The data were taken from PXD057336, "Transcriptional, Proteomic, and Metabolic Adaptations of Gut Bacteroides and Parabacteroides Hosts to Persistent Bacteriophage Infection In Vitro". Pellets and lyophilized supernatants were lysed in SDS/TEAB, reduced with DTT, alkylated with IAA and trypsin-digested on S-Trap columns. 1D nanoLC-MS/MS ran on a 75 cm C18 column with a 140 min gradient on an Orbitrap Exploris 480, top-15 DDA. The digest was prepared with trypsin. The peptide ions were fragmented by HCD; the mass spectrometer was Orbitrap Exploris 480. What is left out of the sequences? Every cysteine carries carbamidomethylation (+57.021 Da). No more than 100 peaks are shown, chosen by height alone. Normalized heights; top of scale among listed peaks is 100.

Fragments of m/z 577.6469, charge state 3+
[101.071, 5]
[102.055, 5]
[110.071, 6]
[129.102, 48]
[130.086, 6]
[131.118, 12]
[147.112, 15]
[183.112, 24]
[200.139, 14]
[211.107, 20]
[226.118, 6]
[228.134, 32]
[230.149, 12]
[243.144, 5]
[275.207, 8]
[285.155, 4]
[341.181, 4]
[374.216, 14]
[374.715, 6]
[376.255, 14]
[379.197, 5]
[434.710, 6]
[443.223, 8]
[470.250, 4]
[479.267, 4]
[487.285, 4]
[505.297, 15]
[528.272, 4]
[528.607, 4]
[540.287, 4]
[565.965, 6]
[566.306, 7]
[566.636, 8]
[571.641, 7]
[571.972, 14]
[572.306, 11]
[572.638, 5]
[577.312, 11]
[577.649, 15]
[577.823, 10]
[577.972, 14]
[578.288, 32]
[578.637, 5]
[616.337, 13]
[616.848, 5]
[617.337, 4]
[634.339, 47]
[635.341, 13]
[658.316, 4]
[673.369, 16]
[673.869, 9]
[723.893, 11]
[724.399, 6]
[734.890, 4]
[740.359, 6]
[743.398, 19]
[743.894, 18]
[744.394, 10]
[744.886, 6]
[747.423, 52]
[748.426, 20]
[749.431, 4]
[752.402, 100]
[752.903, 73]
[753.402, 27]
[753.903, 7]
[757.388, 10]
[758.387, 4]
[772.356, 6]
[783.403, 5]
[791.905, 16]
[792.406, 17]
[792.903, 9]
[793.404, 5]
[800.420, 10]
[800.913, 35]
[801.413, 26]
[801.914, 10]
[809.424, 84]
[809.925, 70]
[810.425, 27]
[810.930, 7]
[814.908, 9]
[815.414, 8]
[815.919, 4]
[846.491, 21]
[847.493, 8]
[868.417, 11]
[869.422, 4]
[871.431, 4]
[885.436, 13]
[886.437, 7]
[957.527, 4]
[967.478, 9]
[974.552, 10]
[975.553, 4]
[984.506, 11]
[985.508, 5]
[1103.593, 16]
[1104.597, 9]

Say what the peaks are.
[(101.071, "imm. Q"), (102.055, "imm. E"), (129.102, "y1-H2O"), (130.086, "y1-NH3"), (147.112, "y1"), (200.139, "a2"), (211.107, "b2-NH3"), (228.134, "b2"), (230.149, "internal TK"), (243.144, "internal NK"), (275.207, "y2"), (285.155, "b3"), (374.216, "y6 2+"), (374.715, "y6 2+ 13C"), (376.255, "y3"), (379.197, "b7 2+"), (434.710, "b8-NH3 2+"), (443.223, "b8 2+"), (479.267, "y8-NH3 2+"), (487.285, "y4-H2O"), (505.297, "y4"), (571.641, "prec-H2O 3+"), (571.972, "prec-NH3 3+"), (572.306, "prec-NH3 3+ 13C"), (572.638, "prec-NH3 3+ 13C2"), (577.649, "prec 3+"), (634.339, "y5"), (635.341, "y5 13C"), (673.369, "y11 2+"), (673.869, "y11 2+ 13C"), (723.893, "y12 2+"), (724.399, "y12 2+ 13C"), (740.359, "b7-NH3"), (743.398, "y13-H2O 2+"), (743.894, "y13-H2O 2+ 13C"), (744.394, "y13-H2O 2+ 13C2"), (747.423, "y6"), (748.426, "y6 13C"), (749.431, "y6 13C2"), (752.402, "y13 2+"), (752.903, "y13 2+ 13C"), (753.402, "y13 2+ 13C2"), (753.903, "y13 2+ 13C3"), (757.388, "b7"), (758.387, "b7 13C"), (800.420, "y14-H2O 2+"), (800.913, "y14-NH3 2+"), (801.413, "y14-NH3 2+ 13C"), (801.914, "y14-NH3 2+ 13C2"), (809.424, "y14 2+"), (809.925, "y14 2+ 13C"), (810.425, "y14 2+ 13C2"), (810.930, "y14 2+ 13C3"), (846.491, "y7"), (847.493, "y7 13C"), (868.417, "b8-NH3"), (869.422, "b8-NH3 13C"), (885.436, "b8"), (886.437, "b8 13C"), (957.527, "y8-NH3"), (967.478, "b9-NH3"), (974.552, "y8"), (975.553, "y8 13C"), (984.506, "b9"), (985.508, "b9 13C"), (1103.593, "y9"), (1104.597, "y9 13C")]

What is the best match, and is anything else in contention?
1) LNGTNKEQVIEETKK (confidence 0.99)

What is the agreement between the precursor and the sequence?
The calculated m/z comes out at 577.6476, for an error of -1.2 ppm.

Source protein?
Chaperone protein ClpB (clpB, A0A139KML2, Bacteroides intestinalis), residues 730 to 744.

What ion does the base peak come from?
Ion: y13 2+. m/z: 752.402. Corresponds to the last 13 residues (GTNKEQVIEETKK), charge 2+.

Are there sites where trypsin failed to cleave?
Missed cleavages: 2; C-terminal to K6 and K14.